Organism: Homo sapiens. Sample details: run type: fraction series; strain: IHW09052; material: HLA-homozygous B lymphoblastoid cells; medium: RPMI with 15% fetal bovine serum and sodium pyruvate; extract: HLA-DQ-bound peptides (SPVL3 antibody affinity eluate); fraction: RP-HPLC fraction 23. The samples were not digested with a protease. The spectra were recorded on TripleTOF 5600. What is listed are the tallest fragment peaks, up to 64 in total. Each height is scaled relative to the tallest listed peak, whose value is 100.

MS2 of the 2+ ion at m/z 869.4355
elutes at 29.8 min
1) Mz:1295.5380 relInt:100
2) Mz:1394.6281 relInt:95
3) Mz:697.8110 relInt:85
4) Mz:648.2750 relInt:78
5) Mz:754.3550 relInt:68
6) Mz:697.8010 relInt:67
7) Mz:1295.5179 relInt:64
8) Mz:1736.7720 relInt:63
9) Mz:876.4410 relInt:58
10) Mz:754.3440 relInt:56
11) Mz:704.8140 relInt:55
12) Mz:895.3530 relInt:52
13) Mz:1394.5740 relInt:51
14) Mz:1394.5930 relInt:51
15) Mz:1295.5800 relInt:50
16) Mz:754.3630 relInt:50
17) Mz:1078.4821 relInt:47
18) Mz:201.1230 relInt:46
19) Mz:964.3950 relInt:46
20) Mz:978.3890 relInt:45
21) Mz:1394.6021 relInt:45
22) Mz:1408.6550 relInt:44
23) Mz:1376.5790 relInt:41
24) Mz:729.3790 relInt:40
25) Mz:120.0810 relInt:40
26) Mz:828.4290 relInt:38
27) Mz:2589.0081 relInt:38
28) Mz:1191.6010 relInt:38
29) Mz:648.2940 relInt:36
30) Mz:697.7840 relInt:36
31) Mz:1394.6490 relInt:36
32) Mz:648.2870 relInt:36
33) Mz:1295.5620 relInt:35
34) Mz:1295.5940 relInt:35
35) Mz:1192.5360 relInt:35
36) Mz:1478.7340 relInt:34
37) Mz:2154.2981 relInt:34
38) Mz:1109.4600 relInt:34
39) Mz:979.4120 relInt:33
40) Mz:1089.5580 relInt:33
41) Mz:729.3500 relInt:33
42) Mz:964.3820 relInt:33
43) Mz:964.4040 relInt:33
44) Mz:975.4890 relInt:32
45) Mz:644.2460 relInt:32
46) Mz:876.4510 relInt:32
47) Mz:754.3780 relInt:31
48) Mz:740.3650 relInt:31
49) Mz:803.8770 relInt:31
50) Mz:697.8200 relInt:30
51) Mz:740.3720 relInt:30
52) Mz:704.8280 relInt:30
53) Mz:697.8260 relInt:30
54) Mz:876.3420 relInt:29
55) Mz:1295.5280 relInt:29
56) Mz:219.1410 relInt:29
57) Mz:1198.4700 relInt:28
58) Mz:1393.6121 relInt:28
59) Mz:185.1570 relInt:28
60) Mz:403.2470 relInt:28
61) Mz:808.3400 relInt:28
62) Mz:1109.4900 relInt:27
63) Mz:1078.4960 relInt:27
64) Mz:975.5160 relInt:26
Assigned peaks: 828.4290: b8 | 975.5160: b9 +F | 1078.4960: b10 +C | 1192.5360: b11 +N | 1394.6281: b13 +SD | 697.8110: b13²⁺ | 754.3550: b14²⁺ +L | 803.8770: b15²⁺ +V | 740.3720: b7-NH3 | 1376.5790: b13-H2O | 120.0810: imm(F)
Proposed peptide: VPPHPQTAFCNSDLVI (good, 90%)
Calculated mass: 1736.8556 Da | Precursor error: +0.5 ppm | Intensity explained: 19% | Species: Homo sapiens | Neutral mass: 1736.856 Da | Residues whose order the peaks leave open: V1-A8, S12-D13